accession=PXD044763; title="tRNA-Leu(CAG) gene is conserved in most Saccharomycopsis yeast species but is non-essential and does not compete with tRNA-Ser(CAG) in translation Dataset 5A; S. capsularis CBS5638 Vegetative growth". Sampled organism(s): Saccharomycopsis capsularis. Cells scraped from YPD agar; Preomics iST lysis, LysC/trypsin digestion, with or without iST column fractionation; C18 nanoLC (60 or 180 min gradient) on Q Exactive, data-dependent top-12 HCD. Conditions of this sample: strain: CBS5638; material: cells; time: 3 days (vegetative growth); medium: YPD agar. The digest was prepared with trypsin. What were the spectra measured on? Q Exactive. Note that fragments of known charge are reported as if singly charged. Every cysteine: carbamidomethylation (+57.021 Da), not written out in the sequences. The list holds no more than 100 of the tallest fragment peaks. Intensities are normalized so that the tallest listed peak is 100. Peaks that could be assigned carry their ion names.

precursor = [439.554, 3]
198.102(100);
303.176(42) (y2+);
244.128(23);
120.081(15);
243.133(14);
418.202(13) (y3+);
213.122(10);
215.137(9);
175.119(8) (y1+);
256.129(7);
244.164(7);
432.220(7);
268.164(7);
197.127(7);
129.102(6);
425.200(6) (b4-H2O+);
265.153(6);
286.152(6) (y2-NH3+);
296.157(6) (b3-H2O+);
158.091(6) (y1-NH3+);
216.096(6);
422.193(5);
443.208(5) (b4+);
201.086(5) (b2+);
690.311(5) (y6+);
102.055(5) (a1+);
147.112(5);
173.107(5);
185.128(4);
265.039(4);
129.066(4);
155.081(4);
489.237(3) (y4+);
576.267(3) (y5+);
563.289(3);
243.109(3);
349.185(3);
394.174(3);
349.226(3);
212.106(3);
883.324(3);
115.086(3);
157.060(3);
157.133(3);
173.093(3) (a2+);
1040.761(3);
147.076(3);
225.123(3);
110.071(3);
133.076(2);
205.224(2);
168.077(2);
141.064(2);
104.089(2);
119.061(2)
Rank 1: EAIEIANSADQR
Confidence: 99%
Elemental formula: C53H89N17O22 | Theoretical neutral mass: 1315.6368 Da | Matched intensity: 27% | Source protein: Hsp70 family ATPase (DASC09_040250, A0AAV5QP65) | Measured neutral mass: 1315.640 Da